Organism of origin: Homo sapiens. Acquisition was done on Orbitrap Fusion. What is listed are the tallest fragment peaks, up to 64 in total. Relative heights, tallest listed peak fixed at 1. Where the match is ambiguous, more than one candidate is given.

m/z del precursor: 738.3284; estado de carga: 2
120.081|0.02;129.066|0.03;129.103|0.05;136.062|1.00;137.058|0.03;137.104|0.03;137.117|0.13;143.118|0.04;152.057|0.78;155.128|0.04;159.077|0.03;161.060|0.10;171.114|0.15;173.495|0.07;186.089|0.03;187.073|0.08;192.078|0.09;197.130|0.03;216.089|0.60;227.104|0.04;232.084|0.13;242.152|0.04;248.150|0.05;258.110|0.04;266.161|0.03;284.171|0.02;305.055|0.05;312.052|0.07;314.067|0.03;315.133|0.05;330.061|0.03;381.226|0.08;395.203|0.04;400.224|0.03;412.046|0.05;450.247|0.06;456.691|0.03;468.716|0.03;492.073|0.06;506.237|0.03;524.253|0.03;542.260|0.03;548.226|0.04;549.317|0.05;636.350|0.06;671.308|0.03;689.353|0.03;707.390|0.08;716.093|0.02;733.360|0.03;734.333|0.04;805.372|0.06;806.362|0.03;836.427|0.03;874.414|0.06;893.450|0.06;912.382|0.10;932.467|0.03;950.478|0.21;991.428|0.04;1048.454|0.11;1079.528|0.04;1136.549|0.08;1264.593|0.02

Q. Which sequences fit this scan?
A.
* LGAGEGGEASVS(ph)PEK(+8) (99%)

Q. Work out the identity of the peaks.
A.
- y1, 155.128
- y2, 284.171
- y3, 381.226
- y4, 548.226
- y6, 734.333
- y7, 805.372
- y9, 991.428
- y10, 1048.454
- b2, 171.114
- b3, 242.152
- b7, 542.260
- b8, 671.308
- y1-H2O, 137.117
- y2-H2O, 266.161
- y4-H3PO4, 450.247
- y5-H3PO4, 549.317
- y6-H3PO4, 636.350
- y7-H3PO4, 707.390
- y8-H3PO4, 836.427
- y9-H3PO4, 893.450
- y10-H3PO4, 950.478
- y11-H3PO4, 1079.528
- y12-H3PO4, 1136.549
- y14-H3PO4, 1264.593
- b7-H2O, 524.253
- a2, 143.118
- p-H3PO4(2+), 689.353
- internal GAG, 186.089
- internal AGE, 258.110
- internal GAGE, 315.133
- y7 iso1, 806.362

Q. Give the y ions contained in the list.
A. y1, y2, y3, y4, y6, y7, y9 and y10.

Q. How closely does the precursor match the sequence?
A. That is an error of -0.7 ppm, since the calculated m/z is 738.3289.

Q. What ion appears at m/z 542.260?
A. m/z: 542.260 | Ion: b7 | Description: the first 7 residues (LGAGEGG), charge 1+